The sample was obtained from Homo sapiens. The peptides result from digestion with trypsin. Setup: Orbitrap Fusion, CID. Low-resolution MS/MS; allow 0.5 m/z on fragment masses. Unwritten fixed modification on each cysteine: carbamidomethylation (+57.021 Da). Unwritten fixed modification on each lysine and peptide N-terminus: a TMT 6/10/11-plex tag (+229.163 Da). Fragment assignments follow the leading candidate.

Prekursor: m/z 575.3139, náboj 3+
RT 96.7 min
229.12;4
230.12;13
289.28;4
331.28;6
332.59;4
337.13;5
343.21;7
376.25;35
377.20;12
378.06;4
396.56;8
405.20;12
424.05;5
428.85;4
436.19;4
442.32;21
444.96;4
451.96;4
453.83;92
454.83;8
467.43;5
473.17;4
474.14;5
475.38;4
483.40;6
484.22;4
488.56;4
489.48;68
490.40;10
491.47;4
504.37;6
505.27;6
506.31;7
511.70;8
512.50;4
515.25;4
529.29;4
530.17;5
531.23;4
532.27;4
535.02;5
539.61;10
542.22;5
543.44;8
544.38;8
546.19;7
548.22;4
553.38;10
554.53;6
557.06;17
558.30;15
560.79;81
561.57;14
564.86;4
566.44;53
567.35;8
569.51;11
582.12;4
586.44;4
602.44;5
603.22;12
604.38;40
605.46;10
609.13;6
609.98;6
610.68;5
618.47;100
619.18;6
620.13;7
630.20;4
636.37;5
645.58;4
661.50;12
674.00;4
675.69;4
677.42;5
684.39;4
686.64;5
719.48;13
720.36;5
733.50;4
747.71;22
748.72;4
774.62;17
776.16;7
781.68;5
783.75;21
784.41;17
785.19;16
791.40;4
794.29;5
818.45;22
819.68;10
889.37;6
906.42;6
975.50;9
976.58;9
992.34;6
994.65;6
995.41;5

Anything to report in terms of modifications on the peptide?
No, nothing to report.

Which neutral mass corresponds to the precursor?
Subtract 1.00728 from the m/z and multiply the result by 3: 1722.920 Da.

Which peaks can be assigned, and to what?
376.25 = y1+; 489.48 = y2+; 604.38 = y3+; 719.48 = y4+; 818.45 = y5+; 506.31 = b2+; 791.40 = b4+; 906.42 = b5+; 453.83 = b5++; 560.79 = b7++; 618.47 = b8++; 569.51 = precursor-H2O+++; 490.40 = y2+ 13C; 605.46 = y3+ 13C; 720.36 = y4+ 13C

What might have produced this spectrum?
- FEREDVDDIK | firm